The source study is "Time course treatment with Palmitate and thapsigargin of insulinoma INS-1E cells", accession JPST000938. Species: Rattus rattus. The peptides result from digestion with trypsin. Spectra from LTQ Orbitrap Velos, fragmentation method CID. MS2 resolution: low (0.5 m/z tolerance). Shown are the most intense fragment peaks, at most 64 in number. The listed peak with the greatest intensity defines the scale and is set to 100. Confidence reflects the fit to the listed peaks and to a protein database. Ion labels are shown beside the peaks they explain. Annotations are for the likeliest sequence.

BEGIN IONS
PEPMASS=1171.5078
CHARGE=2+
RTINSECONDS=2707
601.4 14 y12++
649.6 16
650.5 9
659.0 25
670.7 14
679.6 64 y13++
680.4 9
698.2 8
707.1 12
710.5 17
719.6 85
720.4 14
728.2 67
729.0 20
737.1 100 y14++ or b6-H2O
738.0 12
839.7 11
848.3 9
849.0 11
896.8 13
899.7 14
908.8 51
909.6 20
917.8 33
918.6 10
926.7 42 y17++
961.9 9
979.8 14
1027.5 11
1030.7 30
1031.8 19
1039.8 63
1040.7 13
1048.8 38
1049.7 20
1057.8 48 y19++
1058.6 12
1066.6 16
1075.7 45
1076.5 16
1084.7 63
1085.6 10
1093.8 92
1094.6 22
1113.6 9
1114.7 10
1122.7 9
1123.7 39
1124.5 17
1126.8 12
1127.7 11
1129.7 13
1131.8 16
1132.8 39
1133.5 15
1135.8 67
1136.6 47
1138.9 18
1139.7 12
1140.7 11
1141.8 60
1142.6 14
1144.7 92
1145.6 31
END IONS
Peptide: [Acetyl]-ADFDTYDDRAYSSFGGGRGSR [0.90]
Modified residues: acetylation on the N-terminus
Molecular formula: C99H140N30O37
Calculated mass: 2340.9996 Da
Share of listed intensity explained: 15%
Bonds covered: 4 of 20
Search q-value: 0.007
From protein: Eukaryotic translation initiation factor 4H (Eif4h, Q5XI72)
Order not fixed by the main ion series: A1-D2, F3-D4, T5-D8, A10-R21